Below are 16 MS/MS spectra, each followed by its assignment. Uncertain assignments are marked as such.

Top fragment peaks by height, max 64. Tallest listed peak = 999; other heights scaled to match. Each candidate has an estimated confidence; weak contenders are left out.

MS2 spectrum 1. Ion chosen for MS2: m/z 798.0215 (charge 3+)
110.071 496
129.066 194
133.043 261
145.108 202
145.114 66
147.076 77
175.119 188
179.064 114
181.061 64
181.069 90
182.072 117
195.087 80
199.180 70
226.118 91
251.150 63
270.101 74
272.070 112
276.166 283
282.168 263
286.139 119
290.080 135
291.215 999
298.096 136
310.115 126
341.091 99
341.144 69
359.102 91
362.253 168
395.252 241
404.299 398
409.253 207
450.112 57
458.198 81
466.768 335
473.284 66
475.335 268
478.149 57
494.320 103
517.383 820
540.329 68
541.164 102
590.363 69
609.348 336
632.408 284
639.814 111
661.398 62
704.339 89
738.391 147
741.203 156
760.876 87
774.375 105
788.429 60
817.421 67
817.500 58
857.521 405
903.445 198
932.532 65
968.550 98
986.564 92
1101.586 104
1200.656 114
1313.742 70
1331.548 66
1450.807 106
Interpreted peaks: y1 +K[+144.1021] 291.215; y2 +A 362.253; y3 +L 475.335; y4 +D 590.363; y5 +A 661.398; y6 +R 817.500; y6^2+ 409.253; y7 +D 932.532; y7^2+ 466.768; y10^2+ +C[+57.0215]AD 639.814; y11^2+ +E 704.339; y12^2+ +L 760.876; y13^2+ +L 817.421; y15^2+ +GD 903.445; b2 +EC[+57.0215] 290.080; b3 +C[+57.0215] 450.112; b2-H2O 272.070; b6-H2O 741.203; internal-GDL 286.139; internal-HGD 310.115; internal-ADDR 458.198; immonium H 110.071; immonium C(cam) 133.043; whole tag 145.108
Suggested sequence: EC[+57.0215]C[+57.0215]HGDLLEC[+57.0215]ADDRADLAK[+144.1021]
Match probability: 99%
Precursor error: +2.2 ppm | Precursor neutral mass: 2391.043 Da

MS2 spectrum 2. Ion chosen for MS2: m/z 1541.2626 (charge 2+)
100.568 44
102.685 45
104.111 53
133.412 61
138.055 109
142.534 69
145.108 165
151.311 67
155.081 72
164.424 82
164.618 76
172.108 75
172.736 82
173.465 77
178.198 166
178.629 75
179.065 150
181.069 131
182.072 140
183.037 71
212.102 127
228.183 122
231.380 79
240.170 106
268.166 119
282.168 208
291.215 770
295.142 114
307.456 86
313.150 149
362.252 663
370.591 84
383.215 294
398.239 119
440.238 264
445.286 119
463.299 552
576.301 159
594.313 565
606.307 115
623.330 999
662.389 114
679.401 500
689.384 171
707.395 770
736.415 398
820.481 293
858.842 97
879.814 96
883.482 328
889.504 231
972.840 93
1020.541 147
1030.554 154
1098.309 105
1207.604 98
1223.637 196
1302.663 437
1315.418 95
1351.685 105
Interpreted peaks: y1 +K[+144.1021] 291.215; y2 +A 362.252; y3 +T 463.299; y4 +C[+57.0215] 623.330; y5 +I 736.415; y6 +F 883.482; y7 +F 1030.554; y10 +GSQ 1302.663; b1 +[+144.1021]-H 282.168; b2 +T 383.215; b3 +G 440.238; b5 +PG 594.313; b6 +I 707.395; b7 +L 820.481; b11 1223.637; b13 +AG 1351.685; y3-H2O 445.286; y4-NH3 606.307; b5-H2O 576.301; b6-H2O 689.384; b8-H2O 889.504; b9-H2O 1020.541; a6 679.401; internal-GP 155.081; internal-PN 212.102; internal-PGI 268.166; internal-FF 295.142; internal-PNT 313.150; whole tag 145.108
Suggested sequence: [+144.1021]-HTGPGILSMANAGPNTN[+0.9840]GSQFFIC[+57.0215]TAK[+144.1021] isolated at M+1
Match probability: 90%
Precursor neutral mass: 3080.511 Da (M+1 peak)

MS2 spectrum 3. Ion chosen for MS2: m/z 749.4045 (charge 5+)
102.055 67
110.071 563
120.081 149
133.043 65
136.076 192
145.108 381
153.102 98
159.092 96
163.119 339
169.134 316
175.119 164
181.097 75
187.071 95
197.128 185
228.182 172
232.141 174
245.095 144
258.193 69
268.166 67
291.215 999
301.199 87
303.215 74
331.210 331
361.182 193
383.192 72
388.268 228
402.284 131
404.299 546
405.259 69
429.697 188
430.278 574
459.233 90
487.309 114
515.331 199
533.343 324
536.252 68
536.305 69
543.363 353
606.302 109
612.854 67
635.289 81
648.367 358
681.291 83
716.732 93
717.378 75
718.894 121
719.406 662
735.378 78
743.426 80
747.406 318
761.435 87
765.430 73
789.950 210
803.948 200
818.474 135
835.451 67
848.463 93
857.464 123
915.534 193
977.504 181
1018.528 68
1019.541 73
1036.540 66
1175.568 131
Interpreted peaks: y1 +K[+144.1021] 291.215; y2 +L 404.299; y3 +E 533.343; y4 +D 648.367; y5 +A 719.406; y6 +V 818.474; y7 +P 915.534; b1 +[+144.1021]-S 232.141; b2 +V 331.210; b3 +V 430.278; b4 +L 543.363; b6 +MS 761.435; b10^2+ 612.854; b12^2+ +PD 718.894; b13^2+ +G 747.406; b14^2+ +I 803.948; b14^3+ 536.305; y3-H2O 515.331; b6-H2O 743.426; a2 303.215; a3 402.284; internal-PV-CO 169.134; internal-AD 187.071; internal-PV 197.128; internal-PM[+15.9949] 245.095; internal-GIP 268.166; internal-PDGI 383.192; internal-PDK[+144.1021]YS 735.378; internal-PDK[+144.1021]YSL 848.463; immonium E 102.055; immonium H 110.071; immonium Y 136.076; whole tag 145.108
Suggested sequence: [+144.1021]-SVVLMSHLGRPDGIPM[+15.9949]PDK[+144.1021]YSLEPVADELK[+144.1021] isolated at M+1
Match probability: 70%
Also possible: [+144.1021]-SVVLMSHLGRPDGIP[+15.9949]MPDK[+144.1021]YSLEPVADELK[+144.1021] isolated at M+1 (prob. 15%); [+144.1021]-SVVLMSHLGRPDGIPMP[+15.9949]DK[+144.1021]YSLEPVADELK[+144.1021] isolated at M+1 (prob. 15%)
Precursor neutral mass: 3741.986 Da (M+1 peak)

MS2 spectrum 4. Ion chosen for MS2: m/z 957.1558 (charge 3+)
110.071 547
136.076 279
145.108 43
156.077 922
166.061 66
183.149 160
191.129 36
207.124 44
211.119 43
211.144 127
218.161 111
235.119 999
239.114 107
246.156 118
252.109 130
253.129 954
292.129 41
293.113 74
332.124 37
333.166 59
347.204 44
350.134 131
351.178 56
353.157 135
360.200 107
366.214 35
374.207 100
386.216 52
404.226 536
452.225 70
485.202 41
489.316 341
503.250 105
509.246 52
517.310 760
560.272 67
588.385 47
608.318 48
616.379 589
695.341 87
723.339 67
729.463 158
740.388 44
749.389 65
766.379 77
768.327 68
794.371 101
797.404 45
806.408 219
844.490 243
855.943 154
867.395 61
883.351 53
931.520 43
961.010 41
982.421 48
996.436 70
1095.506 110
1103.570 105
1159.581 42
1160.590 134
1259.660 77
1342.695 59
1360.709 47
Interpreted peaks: y1 +H 156.077; y2 +P 253.129; y3 +L 366.214; y10 1159.581; b1 +[+144.1021]-T 246.156; b2 +T 347.204; b3 +G 404.226; b4 +I 517.310; b5 +V 616.379; b6 +L 729.463; b7 +D 844.490; b8 +S 931.520; b10 +GD 1103.570; b11 +G 1160.590; b12 +V 1259.660; b13 +T 1360.709; b14^2+ +H 749.389; b15^2+ +N 806.408; b16^2+ +V 855.943; b18^2+ +PI 961.010; y2-H2O 235.119; b3-H2O 386.216; b13-H2O 1342.695; b14-H2O^2+ 740.388; b15-H2O^2+ 797.404; a1 218.161; a4 489.316; a5 588.385; internal-PI-CO 183.149; internal-TH-CO 211.119; internal-PI 211.144; internal-TH 239.114; internal-HN 252.109; internal-GYA 292.129; internal-YE 293.113; internal-YEG-H2O 332.124; internal-YEG 350.134; internal-HNV 351.178; internal-THN 353.157; internal-PIY 374.207; internal-VTHN 452.225; internal-PIYE 503.250; internal-PIYEG 560.272; internal-PIYEGY 723.339; immonium H 110.071; immonium Y 136.076; whole tag 145.108
Suggested sequence: [+144.1021]-TTGIVLDSGDGVTHNVPIYEGYALPH
Match probability: 99%
Precursor error: +1.4 ppm | Precursor neutral mass: 2868.446 Da

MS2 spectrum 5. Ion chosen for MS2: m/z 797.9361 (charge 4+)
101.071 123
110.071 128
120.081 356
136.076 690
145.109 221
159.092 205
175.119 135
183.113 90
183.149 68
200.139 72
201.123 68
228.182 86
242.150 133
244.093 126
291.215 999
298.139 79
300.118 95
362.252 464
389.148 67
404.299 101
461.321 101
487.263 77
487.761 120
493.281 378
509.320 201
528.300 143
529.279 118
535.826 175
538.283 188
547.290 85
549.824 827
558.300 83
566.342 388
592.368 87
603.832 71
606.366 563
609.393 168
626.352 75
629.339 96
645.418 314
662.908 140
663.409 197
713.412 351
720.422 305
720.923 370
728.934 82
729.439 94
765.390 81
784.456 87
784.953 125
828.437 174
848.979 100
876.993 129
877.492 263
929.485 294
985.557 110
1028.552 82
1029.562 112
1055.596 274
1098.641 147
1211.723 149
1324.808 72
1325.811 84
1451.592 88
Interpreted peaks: y1 +K[+144.1021] 291.215; y2 +A 362.252; b3 +[+144.1021]-DLK[+144.1021] 645.418; b6 +PEN 985.557; b6^2+ 493.281; b7 +I 1098.641; b7^2+ 549.824; b8 +L 1211.723; b8^2+ 606.366; b9 +L 1324.808; b9^2+ 662.908; b11^2+ +NE 784.456; y6-NH3 765.390; immonium Q 101.071; immonium H 110.071; immonium F 120.081; whole tag 145.109; b9^2+ 13C 663.409; b11^2+ 13C 784.953; b9 13C 1325.811
Suggested sequence: [+144.1021]-DLK[+144.1021]PENILLNEDMHIQITDFGTAK[+144.1021] isolated at M+1
Match probability: 75%
Also possible: [+144.1021]-DLK[+144.1021]PENILLN[+0.9840]EDMHIQITDFGTAK[+144.1021] (prob. 15%)
Precursor neutral mass: 3187.715 Da (M+1 peak)

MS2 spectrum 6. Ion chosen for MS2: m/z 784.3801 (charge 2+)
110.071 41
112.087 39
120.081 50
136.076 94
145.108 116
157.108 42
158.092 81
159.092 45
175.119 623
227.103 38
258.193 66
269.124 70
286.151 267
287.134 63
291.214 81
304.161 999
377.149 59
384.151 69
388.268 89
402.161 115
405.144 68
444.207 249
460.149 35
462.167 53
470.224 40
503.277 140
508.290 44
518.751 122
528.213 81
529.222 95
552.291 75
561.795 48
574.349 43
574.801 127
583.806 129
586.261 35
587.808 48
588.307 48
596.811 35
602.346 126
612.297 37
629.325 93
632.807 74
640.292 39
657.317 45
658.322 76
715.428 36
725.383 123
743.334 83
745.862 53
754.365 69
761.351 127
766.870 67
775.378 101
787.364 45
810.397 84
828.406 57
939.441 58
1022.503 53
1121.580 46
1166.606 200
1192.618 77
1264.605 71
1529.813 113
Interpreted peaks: y1 +R 175.119; y2 +E 304.161; y5 +PID 629.325; b1 +[+144.1021]-I 258.193; b3 +MN 503.277; b4 +V 602.346; b5 +I 715.428; b7 +GE[+37.9469] 939.441; b10 +PID 1264.605; y1-H2O 157.108; y1-NH3 158.092; y2-H2O 286.151; y2-NH3 287.134; y3-NH3 402.161; y5-NH3 612.297; a4 574.349; precursor-H2O^2+ 775.378; immonium R-NH3 112.087; whole tag 145.108
Suggested sequence: [+144.1021]-IMNVIGEPIDER, carrying a calcium ion in place of two protons (+37.947 Da) at an undetermined site
Match probability: 90%
Precursor neutral mass: 1566.746 Da

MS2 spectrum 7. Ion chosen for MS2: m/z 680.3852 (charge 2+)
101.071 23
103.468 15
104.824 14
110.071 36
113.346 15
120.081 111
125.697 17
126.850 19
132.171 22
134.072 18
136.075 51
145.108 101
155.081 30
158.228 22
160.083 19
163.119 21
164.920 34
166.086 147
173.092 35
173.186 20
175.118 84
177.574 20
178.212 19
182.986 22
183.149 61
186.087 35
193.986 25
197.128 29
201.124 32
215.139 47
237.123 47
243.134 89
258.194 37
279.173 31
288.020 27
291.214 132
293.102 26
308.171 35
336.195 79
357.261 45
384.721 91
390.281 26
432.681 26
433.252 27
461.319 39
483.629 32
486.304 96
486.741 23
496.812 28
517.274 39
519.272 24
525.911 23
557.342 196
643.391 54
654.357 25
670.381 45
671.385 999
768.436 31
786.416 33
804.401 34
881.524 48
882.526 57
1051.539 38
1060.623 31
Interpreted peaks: y1 +F 166.086; y2 +A 237.123; b1 +[+144.1021]-I 258.194; b2 +V 357.261; b3 +E 486.304; b4 +A 557.342; b5 +N 671.385; b6 +P 768.436; b7 +L 881.524; b5-NH3 654.357; a5 643.391; internal-AN 186.087; internal-LE-CO 215.139; internal-LE 243.134; immonium F 120.081; whole tag 145.108
Suggested sequence: [+144.1021]-IVEANPLLEAF
Match probability: 99%
Precursor error: -0.7 ppm | Precursor neutral mass: 1358.756 Da

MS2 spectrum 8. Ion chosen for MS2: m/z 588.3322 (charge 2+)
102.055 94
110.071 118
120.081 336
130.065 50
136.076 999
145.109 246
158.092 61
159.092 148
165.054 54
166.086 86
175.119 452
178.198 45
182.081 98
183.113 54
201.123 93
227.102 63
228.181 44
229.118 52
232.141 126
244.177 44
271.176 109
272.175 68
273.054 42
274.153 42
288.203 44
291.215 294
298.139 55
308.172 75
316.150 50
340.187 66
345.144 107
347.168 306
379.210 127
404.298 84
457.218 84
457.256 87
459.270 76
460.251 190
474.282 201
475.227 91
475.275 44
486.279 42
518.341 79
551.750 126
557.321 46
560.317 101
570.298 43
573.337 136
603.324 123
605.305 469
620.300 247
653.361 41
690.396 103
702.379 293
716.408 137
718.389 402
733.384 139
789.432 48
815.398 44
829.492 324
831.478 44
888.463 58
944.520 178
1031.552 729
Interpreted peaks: y1 +R 175.119; y2 +I 288.203; y3 +W 474.282; y4 +E 603.324; y5 +L 716.408; y6 +L 829.492; y7 +D 944.520; b1 +[+144.1021]-S 232.141; b2 +D 347.168; b3 +L 460.251; b4 +L 573.337; b5 +E 702.379; b6 +W 888.463; y1-NH3 158.092; y2-NH3 271.176; y3-NH3 457.256; immonium E 102.055; immonium W 159.092; whole tag 145.109
Suggested sequence: [+144.1021]-SDLLEWIR
Match probability: 99%
Precursor error: +2.6 ppm | Precursor neutral mass: 1174.650 Da

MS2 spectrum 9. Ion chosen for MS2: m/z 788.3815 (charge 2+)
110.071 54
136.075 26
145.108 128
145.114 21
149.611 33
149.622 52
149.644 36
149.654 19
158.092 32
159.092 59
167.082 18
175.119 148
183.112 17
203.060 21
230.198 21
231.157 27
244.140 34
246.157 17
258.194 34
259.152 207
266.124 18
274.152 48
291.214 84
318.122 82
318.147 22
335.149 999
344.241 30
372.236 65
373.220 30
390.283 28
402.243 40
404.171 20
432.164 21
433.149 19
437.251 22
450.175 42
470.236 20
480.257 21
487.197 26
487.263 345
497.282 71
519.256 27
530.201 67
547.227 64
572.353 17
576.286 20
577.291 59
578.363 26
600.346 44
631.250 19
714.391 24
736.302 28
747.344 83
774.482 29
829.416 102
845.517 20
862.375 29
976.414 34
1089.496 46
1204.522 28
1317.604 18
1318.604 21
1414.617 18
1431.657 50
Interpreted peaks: y1 +R 175.119; y2 +C[+57.0215] 335.149; y3 +N[+0.9840] 450.175; y4 +P 547.227; y6 +VT 747.344; y7 +D 862.375; y8 +N 976.414; y9 +I 1089.496; y10 +D 1204.522; y11 +I 1317.604; b1 +[+144.1021]-N 259.152; b2 +I 372.236; b3 +D 487.263; b4 +I 600.346; b5 +N 714.391; b6 +D 829.416; y1-NH3 158.092; y2-NH3 318.122; y3-H2O 432.164; y3-NH3 433.149; y4-NH3 530.201; y5-NH3 631.250; b3-NH3 470.236; a1 231.157; a2 344.241; a4 572.353; whole tag 145.108; y11 13C 1318.604
Suggested sequence: [+144.1021]-NIDINDVTPN[+0.9840]C[+57.0215]R
Match probability: 99%
Precursor error: +0.2 ppm | Precursor neutral mass: 1574.748 Da

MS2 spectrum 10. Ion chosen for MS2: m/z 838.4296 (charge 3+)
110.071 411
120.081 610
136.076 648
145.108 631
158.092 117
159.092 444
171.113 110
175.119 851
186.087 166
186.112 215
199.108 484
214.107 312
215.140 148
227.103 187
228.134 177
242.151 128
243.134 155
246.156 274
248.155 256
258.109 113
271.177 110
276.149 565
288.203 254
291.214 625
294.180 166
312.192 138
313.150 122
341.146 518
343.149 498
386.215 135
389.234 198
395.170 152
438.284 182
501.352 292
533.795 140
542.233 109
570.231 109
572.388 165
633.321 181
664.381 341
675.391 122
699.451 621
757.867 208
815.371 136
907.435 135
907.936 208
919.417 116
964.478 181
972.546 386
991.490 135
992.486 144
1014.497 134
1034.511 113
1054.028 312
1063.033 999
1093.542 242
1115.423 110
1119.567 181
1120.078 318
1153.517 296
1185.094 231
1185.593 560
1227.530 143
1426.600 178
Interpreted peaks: y1 +R 175.119; y2 +L 288.203; y6 699.451; y9 +SAD 972.546; y14^2+ 757.867; y15^2+ +D 815.371; y17^2+ +IA 907.435; y19^2+ +TI 1014.497; y20^2+ +P 1063.033; y21^2+ +L 1119.567; b1 +[+144.1021]-M 276.149; b2 +L 389.234; y1-NH3 158.092; y2-NH3 271.177; y20-H2O^2+ 1054.028; a1 248.155; internal-LPT-H2O 294.180; internal-LPT 312.192; immonium Y 136.076; whole tag 145.108; y17^2+ 13C 907.936; y21^2+ 13C 1120.078
Suggested sequence: [+144.1021]-MLPTIIADNAGYDSADLVAQLR + a sodium ion in place of a proton (+21.982 Da) (site open)
Match probability: 40%
Precursor neutral mass: 2512.267 Da

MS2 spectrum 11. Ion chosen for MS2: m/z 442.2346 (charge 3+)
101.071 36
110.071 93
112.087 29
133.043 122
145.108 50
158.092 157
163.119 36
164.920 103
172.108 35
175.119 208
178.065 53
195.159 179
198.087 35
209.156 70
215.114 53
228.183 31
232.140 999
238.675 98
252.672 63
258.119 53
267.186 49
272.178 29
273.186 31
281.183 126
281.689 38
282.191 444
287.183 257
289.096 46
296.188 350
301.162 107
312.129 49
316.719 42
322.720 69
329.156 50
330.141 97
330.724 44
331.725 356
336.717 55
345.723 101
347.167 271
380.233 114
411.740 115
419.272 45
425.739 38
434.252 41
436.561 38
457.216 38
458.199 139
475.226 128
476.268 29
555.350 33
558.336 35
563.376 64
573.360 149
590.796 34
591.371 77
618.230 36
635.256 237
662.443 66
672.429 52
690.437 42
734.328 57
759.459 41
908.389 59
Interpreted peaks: y1 +R 175.119; y2 +G 232.140; y3 +N[+0.9840] 347.167; y4 +Q 475.226; y5 +C[+57.0215] 635.256; y6 +V 734.328; y8 +SS 908.389; b1^2+ +[+144.1021]-K[+144.1021] 209.156; b2^2+ +S 252.672; b3 +S 591.371; b3^2+ 296.188; b4 +V 690.437; b4^2+ 345.723; b5^2+ +C[+57.0215] 425.739; y1-NH3 158.092; y2-NH3 215.114; y3-H2O 329.156; y3-NH3 330.141; y4-H2O 457.216; y4-NH3 458.199; y5-NH3 618.230; b3-H2O 573.360; b3-H2O^2+ 287.183; b4-H2O 672.429; b4-H2O^2+ 336.717; a3 563.376; a4 662.443; precursor-NH3^3+ 436.561; internal-C[+57.0215]Q 289.096; immonium Q 101.071; immonium R-NH3 112.087; immonium C(cam) 133.043; whole tag 145.108
Suggested sequence: [+144.1021]-K[+144.1021]SSVC[+57.0215]QN[+0.9840]GR
Match probability: 99%
Precursor error: +0.8 ppm | Precursor neutral mass: 1323.682 Da

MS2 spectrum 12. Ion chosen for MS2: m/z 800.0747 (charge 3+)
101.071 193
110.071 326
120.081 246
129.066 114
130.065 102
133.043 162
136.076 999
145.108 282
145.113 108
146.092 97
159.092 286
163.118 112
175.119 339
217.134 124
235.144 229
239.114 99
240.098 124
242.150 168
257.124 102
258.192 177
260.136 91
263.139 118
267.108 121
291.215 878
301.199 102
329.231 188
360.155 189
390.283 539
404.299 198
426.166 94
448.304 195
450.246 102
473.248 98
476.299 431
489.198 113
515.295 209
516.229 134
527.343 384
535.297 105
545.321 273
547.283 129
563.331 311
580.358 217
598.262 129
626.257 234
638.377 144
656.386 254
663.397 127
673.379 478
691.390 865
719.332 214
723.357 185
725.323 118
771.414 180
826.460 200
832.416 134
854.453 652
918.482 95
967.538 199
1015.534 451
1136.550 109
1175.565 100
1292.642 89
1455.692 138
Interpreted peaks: y1 +K[+144.1021] 291.215; y2 +V 390.283; y3 +H 527.343; y4 +E 656.386; y5 +D 771.414; y6 +F 918.482; y7 +P 1015.534; y8 +C[+57.0215] 1175.565; b1 +[+144.1021]-I 258.192; b2 +A 329.231; b3 +F 476.299; b4 +S 563.331; b5 +Q 691.390; b6 +Y 854.453; b7 +L 967.538; y4-H2O 638.377; b4-H2O 545.321; b5-H2O 673.379; a3 448.304; a5 663.397; a6 826.460; internal-EH-CO 239.114; internal-LQ 242.150; internal-QQ 257.124; internal-EH 267.108; internal-PFD 360.155; internal-PFDE 489.198; internal-PFDEH 626.257; internal-PFDEHV 725.323; immonium Q 101.071; immonium H 110.071; immonium F 120.081; immonium C(cam) 133.043; immonium Y 136.076; whole tag 145.108
Suggested sequence: [+144.1021]-IAFSQYLQQC[+57.0215]PFDEHVK[+144.1021]
Match probability: 99%
Precursor error: -0.3 ppm | Precursor neutral mass: 2397.202 Da

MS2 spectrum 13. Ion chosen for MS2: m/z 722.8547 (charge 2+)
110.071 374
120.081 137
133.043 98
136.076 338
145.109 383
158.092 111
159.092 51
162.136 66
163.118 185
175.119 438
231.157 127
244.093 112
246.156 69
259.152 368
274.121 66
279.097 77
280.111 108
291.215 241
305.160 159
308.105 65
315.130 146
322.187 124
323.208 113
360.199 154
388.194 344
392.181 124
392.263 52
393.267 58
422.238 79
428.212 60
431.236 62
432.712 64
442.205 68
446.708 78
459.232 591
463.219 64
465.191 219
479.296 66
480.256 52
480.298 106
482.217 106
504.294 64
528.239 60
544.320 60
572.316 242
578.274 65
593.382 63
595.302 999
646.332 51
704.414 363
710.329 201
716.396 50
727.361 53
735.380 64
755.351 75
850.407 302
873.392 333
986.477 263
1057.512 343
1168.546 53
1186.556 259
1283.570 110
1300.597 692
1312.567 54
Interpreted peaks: y1 +R 175.119; y2 +F 322.187; y3 +C[+57.0215] 482.217; y4 +I 595.302; y5 +D 710.329; y6 +Y 873.392; y7 +L 986.477; y8 +A 1057.512; y9 +E 1186.556; b1 +[+144.1021]-N 259.152; b2 +E 388.194; b3 +A 459.232; b4 +L 572.316; b5 +Y 735.380; b6 +D 850.407; y1-NH3 158.092; y2-NH3 305.160; y3-NH3 465.191; y4-NH3 578.274; y9-H2O 1168.546; b3-NH3 442.205; a1 231.157; a2 360.199; a3 431.236; a4 544.320; internal-IC[+57.0215] 274.121; internal-YD 279.097; internal-C[+57.0215]F-CO 280.111; internal-C[+57.0215]F 308.105; internal-LYD 392.181; internal-ALYD 463.219; immonium F 120.081; immonium C(cam) 133.043; immonium Y 136.076; whole tag 145.109
Suggested sequence: [+144.1021]-NEALYDIC[+57.0215]FR
Match probability: 99%
Precursor error: +0.7 ppm | Precursor neutral mass: 1443.695 Da

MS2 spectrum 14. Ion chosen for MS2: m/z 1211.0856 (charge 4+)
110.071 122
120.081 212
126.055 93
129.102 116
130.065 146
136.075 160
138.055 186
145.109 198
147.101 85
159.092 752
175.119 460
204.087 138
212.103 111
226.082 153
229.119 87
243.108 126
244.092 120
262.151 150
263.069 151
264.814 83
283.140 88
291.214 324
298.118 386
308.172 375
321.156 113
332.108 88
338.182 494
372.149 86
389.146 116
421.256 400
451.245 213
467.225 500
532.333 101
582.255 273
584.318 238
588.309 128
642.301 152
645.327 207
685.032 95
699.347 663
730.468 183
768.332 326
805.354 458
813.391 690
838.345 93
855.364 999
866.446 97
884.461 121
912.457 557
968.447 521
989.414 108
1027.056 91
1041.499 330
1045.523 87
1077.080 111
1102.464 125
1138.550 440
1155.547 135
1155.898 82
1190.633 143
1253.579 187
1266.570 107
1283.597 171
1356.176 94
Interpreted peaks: y1 +K[+144.1021] 291.214; y2 +C[+57.0215] 451.245; y3 +H 588.309; y4 +G 645.327; y5 +C[+57.0215] 805.354; b2 +[+144.1021]-K[+144.1021]D 532.333; b4 +VV 730.468; b14^2+ 1027.056; b14^3+ 685.032; b17^2+ +VLD 1190.633; b20^2+ +SED 1356.176; b5-H2O^2+ 421.256; internal-TDD 332.108; immonium H 110.071; immonium F 120.081; immonium Y 136.075; immonium W 159.092; whole tag 145.109
Suggested sequence: [+144.1021]-K[+144.1021]DVVELTDDTFDK[+144.1021]NVLDSEDVWM[+15.9949]VEFYAPWC[+57.0215]GHC[+57.0215]K[+144.1021] isolated at M+1
Match probability: 50%
Also possible: [+144.1021]-K[+144.1021]DVVELTDDTFDK[+144.1021]NVLDSEDVWMVEFYAPW[+15.9949]C[+57.0215]GHC[+57.0215]K[+144.1021] isolated at M+1 (prob. 15%); [+144.1021]-K[+144.1021]DVVELTDDTFDK[+144.1021]NVLDSEDVW[+15.9949]MVEFYAPWC[+57.0215]GHC[+57.0215]K[+144.1021] isolated at M+1 (prob. 10%); [+144.1021]-K[+144.1021]DVVELTDDTFDK[+144.1021]NVLDSEDVWMVEFYAP[+15.9949]WC[+57.0215]GHC[+57.0215]K[+144.1021] isolated at M+1 (prob. 10%)
Precursor neutral mass: 4840.313 Da (M+1 peak)

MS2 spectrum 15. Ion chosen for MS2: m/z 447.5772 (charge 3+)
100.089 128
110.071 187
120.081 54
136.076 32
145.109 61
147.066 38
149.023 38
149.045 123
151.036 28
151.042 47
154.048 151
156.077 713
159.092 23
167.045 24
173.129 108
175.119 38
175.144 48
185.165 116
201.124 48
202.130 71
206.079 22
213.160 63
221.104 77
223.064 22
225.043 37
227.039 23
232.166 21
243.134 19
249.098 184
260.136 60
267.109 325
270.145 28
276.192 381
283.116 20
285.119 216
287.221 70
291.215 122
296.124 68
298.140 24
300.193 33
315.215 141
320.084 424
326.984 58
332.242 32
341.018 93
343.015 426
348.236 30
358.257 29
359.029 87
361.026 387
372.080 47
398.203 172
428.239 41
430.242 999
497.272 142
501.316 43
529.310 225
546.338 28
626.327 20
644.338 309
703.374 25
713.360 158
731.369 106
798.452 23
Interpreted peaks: y1 +H 156.077; y2 +E 285.119; y3 +I 398.203; y4 +V 497.272; b1 +[+144.1021]-G 202.130; b2 +L 315.215; b3 +D 430.242; b4 +V 529.310; b5 +D 644.338; b6 +S 731.369; y2-H2O 267.109; b5-H2O 626.327; b6-H2O 713.360; a2 287.221; a4 501.316; a6 703.374; internal-SL-CO 173.129; internal-LV-CO 185.165; internal-SL 201.124; internal-LV 213.160; internal-IE 243.134; internal-SLV 300.193; immonium H 110.071; whole tag 145.109
Suggested sequence: [+144.1021]-GLDVDSLVIEH
Match probability: 99%
Precursor error: -0.6 ppm | Precursor neutral mass: 1339.710 Da

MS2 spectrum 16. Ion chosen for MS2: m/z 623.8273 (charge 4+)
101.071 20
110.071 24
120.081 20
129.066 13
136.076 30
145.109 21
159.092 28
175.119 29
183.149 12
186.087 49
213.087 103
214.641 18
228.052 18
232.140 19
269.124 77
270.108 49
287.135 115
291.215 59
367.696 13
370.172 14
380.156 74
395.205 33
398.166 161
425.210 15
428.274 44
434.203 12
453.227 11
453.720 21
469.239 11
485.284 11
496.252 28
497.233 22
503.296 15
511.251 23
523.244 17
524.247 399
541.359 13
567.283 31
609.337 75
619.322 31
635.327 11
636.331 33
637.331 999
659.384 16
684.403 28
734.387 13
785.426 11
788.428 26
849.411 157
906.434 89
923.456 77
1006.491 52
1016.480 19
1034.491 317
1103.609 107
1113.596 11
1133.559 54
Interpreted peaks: y1 +K[+144.1021] 291.215; y2 +H 428.274; y2^2+ 214.641; y3 +L 541.359; y7 1113.596; b4 503.296; b6 +VG 659.384; b7 +E 788.428; b4-H2O 485.284; precursor-NH3^4+ 619.322; immonium H 110.071; immonium W 159.092; whole tag 145.109
Suggested sequence: [+144.1021]-TLGSVGEPINHEAWEWLHK[+144.1021] isolated at M+1
Match probability: 45%
Also possible: [+144.1021]-TLGSVGEPIN[+0.9840]HEAWEWLHK[+144.1021] (prob. 40%)
Precursor neutral mass: 2491.280 Da (M+1 peak)

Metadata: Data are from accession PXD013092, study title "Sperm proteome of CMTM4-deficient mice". The sample was sourced from Mus musculus. The sample: material: sperm; itraq mix: Cmtm4 knockout and wild type. The protease here was trypsin. Instrument | Q Exactive.